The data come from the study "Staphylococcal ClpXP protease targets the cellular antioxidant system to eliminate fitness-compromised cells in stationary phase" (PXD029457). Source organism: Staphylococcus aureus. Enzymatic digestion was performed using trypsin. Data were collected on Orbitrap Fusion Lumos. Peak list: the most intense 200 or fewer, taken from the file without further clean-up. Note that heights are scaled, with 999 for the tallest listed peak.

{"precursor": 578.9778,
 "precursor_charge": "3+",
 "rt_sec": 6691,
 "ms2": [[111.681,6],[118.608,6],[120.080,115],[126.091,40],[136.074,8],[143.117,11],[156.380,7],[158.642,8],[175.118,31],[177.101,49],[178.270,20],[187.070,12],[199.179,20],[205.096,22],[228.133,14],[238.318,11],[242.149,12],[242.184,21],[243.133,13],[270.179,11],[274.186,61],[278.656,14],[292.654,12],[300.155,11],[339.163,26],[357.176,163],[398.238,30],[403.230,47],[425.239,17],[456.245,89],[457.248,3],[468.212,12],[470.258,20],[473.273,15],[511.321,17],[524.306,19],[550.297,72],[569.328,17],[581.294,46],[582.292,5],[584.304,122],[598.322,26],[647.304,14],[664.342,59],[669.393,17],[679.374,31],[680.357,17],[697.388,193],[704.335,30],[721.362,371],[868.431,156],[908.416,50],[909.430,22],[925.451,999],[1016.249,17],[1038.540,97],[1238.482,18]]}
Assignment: GEK(ac)VQLIGFGNFEVR
Confidence: 90%
Runners-up: -
Monoisotopic mass: 1733.9101 Da; Bonds covered: 13 of 14; Protein match: DNA-binding protein HU (hup, Q99U17); Position in protein: 39-53; Taxon: Staphylococcus aureus; Measured neutral mass: 1733.912 Da; Stretches of unproven order: G1-E2
Identified fragments: imm(F) = 120.08, imm(K(ac)-NH3) = 126.09, imm(K(ac)) = 143.12, y1 = 175.12, GF-CO internal = 177.10, b2 = 187.07, GF internal = 205.10, VQ internal = 228.13, QL internal = 242.15, K(ac)V-CO internal = 242.18, K(ac)V internal = 270.18, y2 = 274.19, b5²⁺ = 292.65, EK(ac) internal = 300.16, b3-H2O = 339.16, b3 = 357.18, K(ac)VQ internal = 398.24, y3 = 403.23, b8-H2O²⁺ = 425.24, b4 = 456.25, b4 isotope = 457.25, K(ac)VQL internal = 511.32, y4 = 550.30, b5 = 584.30, y5 = 664.34, a6 = 669.39, b6-H2O = 679.37, b6-NH3 = 680.36, b6 = 697.39, y6-NH3 = 704.34, y6 = 721.36, y7 = 868.43, y8-NH3 = 908.42, y8 = 925.45, y9 = 1038.54